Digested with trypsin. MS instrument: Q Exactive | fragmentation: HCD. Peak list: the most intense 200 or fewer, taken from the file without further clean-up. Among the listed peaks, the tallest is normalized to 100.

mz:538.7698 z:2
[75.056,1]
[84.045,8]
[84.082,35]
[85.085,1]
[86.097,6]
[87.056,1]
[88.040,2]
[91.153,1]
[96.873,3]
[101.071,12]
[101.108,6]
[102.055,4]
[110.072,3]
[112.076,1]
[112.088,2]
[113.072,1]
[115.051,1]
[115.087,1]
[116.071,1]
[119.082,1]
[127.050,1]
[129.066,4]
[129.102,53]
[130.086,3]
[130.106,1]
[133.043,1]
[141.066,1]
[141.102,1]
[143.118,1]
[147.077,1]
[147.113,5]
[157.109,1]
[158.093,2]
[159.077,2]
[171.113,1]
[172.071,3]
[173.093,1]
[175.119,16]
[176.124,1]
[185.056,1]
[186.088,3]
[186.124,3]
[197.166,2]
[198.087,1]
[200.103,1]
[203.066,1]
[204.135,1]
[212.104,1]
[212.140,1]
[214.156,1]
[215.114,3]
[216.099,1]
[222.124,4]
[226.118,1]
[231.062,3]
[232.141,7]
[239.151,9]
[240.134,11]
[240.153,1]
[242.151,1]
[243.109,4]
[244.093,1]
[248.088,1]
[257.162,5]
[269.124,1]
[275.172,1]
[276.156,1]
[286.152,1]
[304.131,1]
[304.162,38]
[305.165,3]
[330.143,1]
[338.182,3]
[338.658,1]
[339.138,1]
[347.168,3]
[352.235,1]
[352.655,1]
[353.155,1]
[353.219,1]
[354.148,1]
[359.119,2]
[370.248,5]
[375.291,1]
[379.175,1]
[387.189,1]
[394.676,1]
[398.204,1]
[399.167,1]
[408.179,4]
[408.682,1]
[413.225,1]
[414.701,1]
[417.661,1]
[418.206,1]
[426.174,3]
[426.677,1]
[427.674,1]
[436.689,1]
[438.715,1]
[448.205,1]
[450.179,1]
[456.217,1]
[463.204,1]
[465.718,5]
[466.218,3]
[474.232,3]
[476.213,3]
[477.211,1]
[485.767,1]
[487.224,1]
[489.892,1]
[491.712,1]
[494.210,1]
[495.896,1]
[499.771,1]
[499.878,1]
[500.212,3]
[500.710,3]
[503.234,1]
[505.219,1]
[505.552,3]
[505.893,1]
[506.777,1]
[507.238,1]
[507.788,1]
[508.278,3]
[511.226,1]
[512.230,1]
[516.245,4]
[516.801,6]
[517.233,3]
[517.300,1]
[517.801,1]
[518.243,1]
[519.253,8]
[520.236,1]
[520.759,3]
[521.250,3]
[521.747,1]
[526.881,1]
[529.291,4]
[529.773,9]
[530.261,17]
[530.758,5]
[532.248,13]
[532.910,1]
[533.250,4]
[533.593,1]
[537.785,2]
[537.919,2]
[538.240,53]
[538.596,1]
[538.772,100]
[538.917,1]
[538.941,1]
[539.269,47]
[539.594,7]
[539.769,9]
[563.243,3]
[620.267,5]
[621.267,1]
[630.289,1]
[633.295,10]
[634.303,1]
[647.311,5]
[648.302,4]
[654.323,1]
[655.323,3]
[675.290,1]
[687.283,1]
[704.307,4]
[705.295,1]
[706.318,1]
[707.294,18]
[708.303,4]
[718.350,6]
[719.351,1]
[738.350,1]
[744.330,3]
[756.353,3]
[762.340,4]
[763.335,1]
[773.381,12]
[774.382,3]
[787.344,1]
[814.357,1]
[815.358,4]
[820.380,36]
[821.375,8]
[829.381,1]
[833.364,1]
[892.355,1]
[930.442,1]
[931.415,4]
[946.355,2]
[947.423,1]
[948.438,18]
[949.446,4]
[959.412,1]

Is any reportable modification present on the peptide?
Modifications to report: none.

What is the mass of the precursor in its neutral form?
1075.525 Da; that is (m/z − 1.00728) times 2.

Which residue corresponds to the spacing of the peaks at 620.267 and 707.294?
The spacing of 87.027 matches serine (S), whose residue mass is 87.032.

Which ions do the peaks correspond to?
175.119 y1, 304.162 y2, 476.213 y4, 563.243 y5, 620.267 y6, 707.294 y7, 354.148 y7++, 820.380 y8, 948.438 y9, 257.162 b2, 370.248 b3, 773.381 b8, 387.189 b8++, 157.109 y1-H2O, 158.093 y1-NH3, 286.152 y2-H2O, 931.415 y9-NH3, 465.718 y9-H2O++, 239.151 b2-H2O, 240.134 b2-NH3, 352.235 b3-H2O, 353.219 b3-NH3, 756.353 b8-NH3, 101.108 a1, 529.773 prec-H2O++, 530.261 prec-NH3++, 538.772 prec++, 214.156 int(QL-CO), 242.151 int(QL), 84.045 immonium E-H2O, 84.082 immonium K-NH3, 86.097 immonium L/I, 88.040 immonium D, 101.071 immonium Q, 102.055 immonium E, 112.088 immonium R-NH3, 85.085 immonium K-NH3 M+1, 176.124 y1 M+1, 240.153 b2-H2O M+1, 305.165 y2 M+1, 466.218 y9-H2O++ M+1, 530.758 prec-NH3++ M+1, 539.269 prec++ M+1, 539.769 prec++ M+2, 621.267 y6 M+1, 708.303 y7 M+1, 774.382 b8 M+1, 949.446 y9 M+1

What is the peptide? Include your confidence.
KQLSGSGDER - near certain, 99%
Likely also present: KGEM[Oxidation]QNM[Oxidation]ETGQDGR, 3+, precursor 538.23. Ions: 186.124 b2, 232.141 y2, 347.168 y3, 532.248 y5, 633.295 y6, 704.307 b6, 762.340 y7